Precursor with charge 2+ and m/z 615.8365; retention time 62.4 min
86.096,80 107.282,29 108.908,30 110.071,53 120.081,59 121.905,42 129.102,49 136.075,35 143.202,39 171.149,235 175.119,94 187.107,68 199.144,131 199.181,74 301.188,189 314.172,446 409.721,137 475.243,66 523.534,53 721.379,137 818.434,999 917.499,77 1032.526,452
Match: VVDVPFVHYR
Conf.: very high
Could also be: none found
Chemical formula: C59H87N15O14 | Share of listed intensity explained: 82% | Bonds covered: 6 of 9
Ions assigned: 818.434 = y(6)+, 1032.526 = y(8)+, 314.172 = b(3)+, 171.149 = a(2)+, 721.379 = y(5)+, 409.721 = y(6)++, 199.144 = b(2)+, 175.119 = y(1)+, 917.499 = y(7)+, 475.243 = y(3)+, 120.081 = imm. F, 110.071 = imm. H, 136.075 = imm. Y

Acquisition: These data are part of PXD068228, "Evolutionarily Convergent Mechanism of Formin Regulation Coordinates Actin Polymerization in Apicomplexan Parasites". Species sampled: Toxoplasma gondii ME49. The sample: strain: ME49; extract: in-gel tryptic digest. The digestion used trypsin. Spectra were acquired on Orbitrap Eclipse.